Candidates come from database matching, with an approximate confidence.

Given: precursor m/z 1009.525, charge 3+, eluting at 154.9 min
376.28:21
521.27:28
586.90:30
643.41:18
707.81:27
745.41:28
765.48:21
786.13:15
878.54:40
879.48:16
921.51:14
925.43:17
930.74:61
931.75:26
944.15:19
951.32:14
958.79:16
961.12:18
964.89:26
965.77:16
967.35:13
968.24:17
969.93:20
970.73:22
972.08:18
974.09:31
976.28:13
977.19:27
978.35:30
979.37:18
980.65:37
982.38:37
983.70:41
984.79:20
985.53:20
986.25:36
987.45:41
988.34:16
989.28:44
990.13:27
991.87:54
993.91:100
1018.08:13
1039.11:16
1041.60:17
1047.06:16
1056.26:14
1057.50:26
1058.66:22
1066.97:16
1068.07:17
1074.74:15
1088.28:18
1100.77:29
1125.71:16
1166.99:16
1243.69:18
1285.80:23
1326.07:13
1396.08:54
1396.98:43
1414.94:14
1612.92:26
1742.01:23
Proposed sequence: none found

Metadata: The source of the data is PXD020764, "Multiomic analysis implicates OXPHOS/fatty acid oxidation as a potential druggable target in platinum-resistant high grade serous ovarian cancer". organism=Homo sapiens. Sample details: material: cells; health: high grade serous ovarian cancer; extract: acetyl-lysine peptide enrichment (acetylome); multiplexed conditions: cell line pairs (platinum-sensitive and resistant), carboplatin 8 h, 24 h or vehicle, plus bridge channel. The proteins had been digested by trypsin. Instrument and fragmentation method: Orbitrap Fusion, CID. Fragment tolerance: 0.5 m/z.